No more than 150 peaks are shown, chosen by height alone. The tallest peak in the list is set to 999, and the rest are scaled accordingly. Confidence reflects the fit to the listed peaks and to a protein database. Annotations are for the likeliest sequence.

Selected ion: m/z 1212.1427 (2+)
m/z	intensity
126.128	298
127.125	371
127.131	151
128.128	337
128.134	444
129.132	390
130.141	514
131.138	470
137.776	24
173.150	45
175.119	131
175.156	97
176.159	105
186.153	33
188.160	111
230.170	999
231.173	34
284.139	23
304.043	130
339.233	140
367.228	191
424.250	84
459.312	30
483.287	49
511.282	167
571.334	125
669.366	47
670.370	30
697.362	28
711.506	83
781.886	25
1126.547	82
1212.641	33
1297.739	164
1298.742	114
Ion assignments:
| m/z | ion |
|---|---|
| 175.119 | y1 |
| 571.334 | y4 |
| 1297.739 | y8 |
| 367.228 | b1 |
| 424.250 | b2 |
| 511.282 | b3 |
| 697.362 | b4 |
| 1126.547 | b9 |
| 339.233 | a1 |
| 483.287 | a3 |
| 669.366 | a4 |
| 230.170 | cleaved tag |
| 126.128 | tag reporter |
| 127.125 | tag reporter |
| 127.131 | tag reporter |
| 128.128 | tag reporter |
| 128.134 | tag reporter |
| 129.132 | tag reporter |
| 130.141 | tag reporter |
| 131.138 | tag reporter |
| 231.173 | cleaved tag 13C |
| 670.370 | a4 13C |
| 1298.742 | y8 13C |
Ranked matches:
1) [TMT6plex]-HGSWGSGLDMHTK[TMT6plex]PWIR (0.90)
Precursor mass error: -1.1 ppm
Share of listed intensity explained: 88%
Backbone bonds with an ion: 7 of 16
From protein: Betaine--homocysteine S-methyltransferase 1 (Bhmt, O35490)
Residues: 328-344
Organism: Mus musculus
Residues the ladder does not order: G5-D9, M10-K13, P14-I16

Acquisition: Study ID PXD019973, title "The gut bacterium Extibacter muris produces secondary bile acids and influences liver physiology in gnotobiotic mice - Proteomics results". Species of origin: Mus musculus. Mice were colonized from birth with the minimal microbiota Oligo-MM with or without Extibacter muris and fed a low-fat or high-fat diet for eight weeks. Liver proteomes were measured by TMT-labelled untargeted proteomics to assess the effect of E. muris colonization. Conditions of this sample: material: liver. The protease here was trypsin. The data come from Q Exactive HF.